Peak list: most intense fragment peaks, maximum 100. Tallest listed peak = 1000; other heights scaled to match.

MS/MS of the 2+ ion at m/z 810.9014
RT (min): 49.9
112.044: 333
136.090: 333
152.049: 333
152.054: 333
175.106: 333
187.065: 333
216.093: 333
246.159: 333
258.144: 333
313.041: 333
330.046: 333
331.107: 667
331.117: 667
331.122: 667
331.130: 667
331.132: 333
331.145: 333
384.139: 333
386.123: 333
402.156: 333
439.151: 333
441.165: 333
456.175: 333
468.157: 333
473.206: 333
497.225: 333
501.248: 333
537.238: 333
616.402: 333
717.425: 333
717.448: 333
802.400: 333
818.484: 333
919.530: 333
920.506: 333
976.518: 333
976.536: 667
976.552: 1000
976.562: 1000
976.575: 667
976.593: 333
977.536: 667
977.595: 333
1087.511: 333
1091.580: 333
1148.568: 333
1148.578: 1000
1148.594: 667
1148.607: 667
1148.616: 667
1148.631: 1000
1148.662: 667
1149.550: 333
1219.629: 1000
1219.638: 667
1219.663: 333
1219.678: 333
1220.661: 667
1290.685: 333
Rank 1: TNDAAGDGTTTASVLAR (99%)
Modifications: none
Chemical formula: C64H109N21O28
Precursor error: +8.1 ppm
Backbone bonds with an ion: 9 of 16
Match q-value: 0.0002
Precursor neutral mass: 1619.788 Da
Order taken from the database: T1-D3, T11-L15, A16-R17
Identified fragments: 246.16 (y2) | 331.12 (b3) | 402.16 (b4) | 456.18 (b5-NH3) | 473.21 (b5) | 717.43 (y7) | 802.40 (precursor-NH3++) | 818.48 (y8) | 919.53 (y9) | 976.54 (y10) | 1091.58 (y11) | 1148.59 (y12) | 1219.63 (y13) | 1290.69 (y14)

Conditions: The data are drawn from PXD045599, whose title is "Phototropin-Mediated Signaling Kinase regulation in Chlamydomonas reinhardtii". The biological source of the sample is Chlamydomonas reinhardtii. Phosphoproteomics of Chlamydomonas reinhardtii wild type and phototropin mutant cells to find kinases in the phototropin signaling pathway. Cells were dark acclimated and then exposed to blue light. Peptides were produced with trypsin as the protease. Acquisition was done on TripleTOF 5600.